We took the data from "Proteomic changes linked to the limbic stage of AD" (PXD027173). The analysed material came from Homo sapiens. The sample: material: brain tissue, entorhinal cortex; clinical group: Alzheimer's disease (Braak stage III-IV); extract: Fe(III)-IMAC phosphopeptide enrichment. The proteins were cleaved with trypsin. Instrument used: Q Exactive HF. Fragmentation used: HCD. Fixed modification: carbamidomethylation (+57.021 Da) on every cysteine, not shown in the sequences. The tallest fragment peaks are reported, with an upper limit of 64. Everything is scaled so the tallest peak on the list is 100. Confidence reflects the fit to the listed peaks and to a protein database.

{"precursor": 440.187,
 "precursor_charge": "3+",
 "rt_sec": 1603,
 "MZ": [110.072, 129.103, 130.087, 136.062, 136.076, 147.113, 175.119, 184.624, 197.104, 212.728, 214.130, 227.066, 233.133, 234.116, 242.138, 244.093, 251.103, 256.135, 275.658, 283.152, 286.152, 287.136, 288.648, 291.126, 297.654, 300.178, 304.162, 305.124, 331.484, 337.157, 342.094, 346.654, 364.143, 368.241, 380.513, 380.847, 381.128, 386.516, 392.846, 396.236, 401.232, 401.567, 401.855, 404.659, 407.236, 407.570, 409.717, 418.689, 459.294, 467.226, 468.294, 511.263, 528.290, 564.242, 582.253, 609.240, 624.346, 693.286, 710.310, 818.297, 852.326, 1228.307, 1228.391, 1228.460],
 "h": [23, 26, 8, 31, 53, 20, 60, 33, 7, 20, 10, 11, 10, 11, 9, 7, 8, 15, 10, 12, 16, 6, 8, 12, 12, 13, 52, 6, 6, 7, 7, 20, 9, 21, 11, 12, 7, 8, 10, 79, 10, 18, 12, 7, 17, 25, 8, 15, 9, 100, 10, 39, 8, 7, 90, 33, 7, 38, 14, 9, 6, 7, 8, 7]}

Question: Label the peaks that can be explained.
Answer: y3 at 467.226; y4 at 582.253; b4-H3PO4 at 396.236; y1 at 175.119; imm(Y) at 136.076; y2 at 304.162; b5-H3PO4 at 511.263; y5-NH3 at 693.286; b5 at 609.240; y5-H2O^2+ at 346.654; y2-H2O at 286.152; b5-H3PO4^2+ at 256.135; y5 at 710.310; b3-H3PO4 at 283.152; y3^2+ at 234.116; b2 at 214.130; b3 at 381.128; internal-DQ at 244.093; y6-NH3^2+ at 404.659; b2-NH3 at 197.104; y4-H2O at 564.242; y2-NH3 at 287.136; b7 at 852.326; b5^2+ at 305.124

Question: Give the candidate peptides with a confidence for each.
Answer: GRS(ph)IDQDYER
Est. probability: 0.99